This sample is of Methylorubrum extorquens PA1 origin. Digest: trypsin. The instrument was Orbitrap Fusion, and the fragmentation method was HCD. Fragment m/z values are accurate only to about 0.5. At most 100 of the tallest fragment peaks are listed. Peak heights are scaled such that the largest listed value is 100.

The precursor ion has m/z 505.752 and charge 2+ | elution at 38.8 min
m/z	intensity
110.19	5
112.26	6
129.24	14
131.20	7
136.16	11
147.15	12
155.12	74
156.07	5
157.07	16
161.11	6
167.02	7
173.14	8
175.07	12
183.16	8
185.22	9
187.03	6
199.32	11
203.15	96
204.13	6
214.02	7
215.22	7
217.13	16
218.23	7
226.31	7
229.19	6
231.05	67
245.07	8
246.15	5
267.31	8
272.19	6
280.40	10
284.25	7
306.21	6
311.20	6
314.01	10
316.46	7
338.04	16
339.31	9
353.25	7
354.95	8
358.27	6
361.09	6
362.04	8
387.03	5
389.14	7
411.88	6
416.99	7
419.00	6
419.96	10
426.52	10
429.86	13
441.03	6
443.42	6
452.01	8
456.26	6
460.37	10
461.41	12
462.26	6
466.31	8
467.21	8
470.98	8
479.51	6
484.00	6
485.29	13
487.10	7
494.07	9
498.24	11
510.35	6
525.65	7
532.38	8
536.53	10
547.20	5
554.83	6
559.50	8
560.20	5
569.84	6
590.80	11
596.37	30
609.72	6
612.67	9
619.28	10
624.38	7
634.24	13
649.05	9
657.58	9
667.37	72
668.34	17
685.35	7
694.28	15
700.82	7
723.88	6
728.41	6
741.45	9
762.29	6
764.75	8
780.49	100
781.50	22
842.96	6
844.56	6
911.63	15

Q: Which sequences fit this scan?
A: VMLAEEYR, very high, 99%

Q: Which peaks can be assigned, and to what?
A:
175.07,y1+
338.04,y2+
467.21,y3+
596.37,y4+
667.37,y5+
780.49,y6+
911.63,y7+
231.05,b2+
157.07,y1-H2O+
203.15,a2+
136.16,immonium Y
668.34,y5+ isotope
781.50,y6+ isotope